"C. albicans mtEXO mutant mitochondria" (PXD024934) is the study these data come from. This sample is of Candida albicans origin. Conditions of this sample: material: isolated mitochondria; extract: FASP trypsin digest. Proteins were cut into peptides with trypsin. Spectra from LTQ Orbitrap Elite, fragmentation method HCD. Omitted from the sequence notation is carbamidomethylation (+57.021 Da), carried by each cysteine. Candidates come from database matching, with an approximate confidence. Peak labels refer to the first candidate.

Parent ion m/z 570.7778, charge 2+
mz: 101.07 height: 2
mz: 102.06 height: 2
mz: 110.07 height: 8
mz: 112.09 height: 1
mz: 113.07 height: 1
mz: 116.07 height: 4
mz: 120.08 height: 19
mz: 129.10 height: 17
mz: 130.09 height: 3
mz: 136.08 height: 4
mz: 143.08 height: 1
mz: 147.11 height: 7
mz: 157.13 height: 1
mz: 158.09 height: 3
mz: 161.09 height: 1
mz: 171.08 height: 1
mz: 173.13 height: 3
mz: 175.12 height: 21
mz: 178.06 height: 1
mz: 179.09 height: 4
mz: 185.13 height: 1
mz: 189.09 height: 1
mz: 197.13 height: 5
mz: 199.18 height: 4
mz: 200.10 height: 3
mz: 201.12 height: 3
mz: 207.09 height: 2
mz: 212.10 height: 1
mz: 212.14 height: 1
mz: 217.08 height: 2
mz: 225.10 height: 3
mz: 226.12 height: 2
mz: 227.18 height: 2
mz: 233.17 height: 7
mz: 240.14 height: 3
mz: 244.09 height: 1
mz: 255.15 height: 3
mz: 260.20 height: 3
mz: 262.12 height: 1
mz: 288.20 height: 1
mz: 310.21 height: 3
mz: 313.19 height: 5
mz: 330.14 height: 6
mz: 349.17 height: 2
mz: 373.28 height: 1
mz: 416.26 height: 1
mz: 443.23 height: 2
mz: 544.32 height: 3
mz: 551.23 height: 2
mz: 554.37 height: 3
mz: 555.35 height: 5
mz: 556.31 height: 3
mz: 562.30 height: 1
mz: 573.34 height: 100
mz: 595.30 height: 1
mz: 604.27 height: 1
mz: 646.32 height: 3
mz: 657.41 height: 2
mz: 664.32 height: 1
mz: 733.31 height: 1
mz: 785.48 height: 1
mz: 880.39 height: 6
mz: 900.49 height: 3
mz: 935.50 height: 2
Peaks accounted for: 147.11 = y1 +K, 349.17 = y3 +SD, 551.23 = y5 +SD, 664.32 = y6 +I, 880.39 = y8 +SE, 129.10 = y1-H2O, 130.09 = y1-NH3, 233.17 = a2, 102.06 = immonium E, 120.08 = immonium F
Best candidate: FISEISDSDK
Estimated probability: 0.99
Alternative assignments: none in contention
Formula: C49H77N11O20
Precursor mass error: +5.6 ppm
Explained intensity: 21%
Backbone bonds with an ion: 5 of 9
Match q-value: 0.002
Source protein: Triacylglycerol lipase (CAALFM_C104640WA, A0A1D8PDD7)
Position in protein: 191-200
Precursor neutral mass: 1139.541 Da
Residues whose order the peaks leave open: F1-I2, S3-E4, S6-D7, S8-D9